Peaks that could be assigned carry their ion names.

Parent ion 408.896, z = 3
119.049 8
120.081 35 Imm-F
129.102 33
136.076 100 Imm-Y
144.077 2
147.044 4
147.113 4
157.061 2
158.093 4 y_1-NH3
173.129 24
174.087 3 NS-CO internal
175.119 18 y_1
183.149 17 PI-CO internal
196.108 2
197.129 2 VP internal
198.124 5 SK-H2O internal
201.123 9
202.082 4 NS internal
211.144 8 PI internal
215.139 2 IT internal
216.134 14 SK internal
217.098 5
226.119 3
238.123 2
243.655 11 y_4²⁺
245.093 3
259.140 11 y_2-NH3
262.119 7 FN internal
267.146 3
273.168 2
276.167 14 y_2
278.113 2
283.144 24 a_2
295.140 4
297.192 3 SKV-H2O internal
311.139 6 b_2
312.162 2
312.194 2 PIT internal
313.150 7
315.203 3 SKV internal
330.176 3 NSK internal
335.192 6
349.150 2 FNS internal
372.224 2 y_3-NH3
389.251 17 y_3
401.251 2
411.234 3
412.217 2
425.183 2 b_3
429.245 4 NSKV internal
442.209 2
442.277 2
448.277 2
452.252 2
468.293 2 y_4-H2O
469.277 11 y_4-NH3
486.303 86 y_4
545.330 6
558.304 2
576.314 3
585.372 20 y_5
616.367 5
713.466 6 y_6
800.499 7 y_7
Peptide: YFNSKVPITR, 0.99
Mods: none; Elemental formula: C57H89N15O15; Theoretical neutral mass: 1223.6663 Da; Intensity explained: 74%; Bonds covered: 8 of 9; Precursor neutral mass: 1223.666 Da; Residues the ladder does not order: Y1-F2

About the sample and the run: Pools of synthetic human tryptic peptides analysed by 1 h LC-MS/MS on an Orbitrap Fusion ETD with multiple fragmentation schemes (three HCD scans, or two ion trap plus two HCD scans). These are HCD spectra. These are synthetic peptides, not a digest.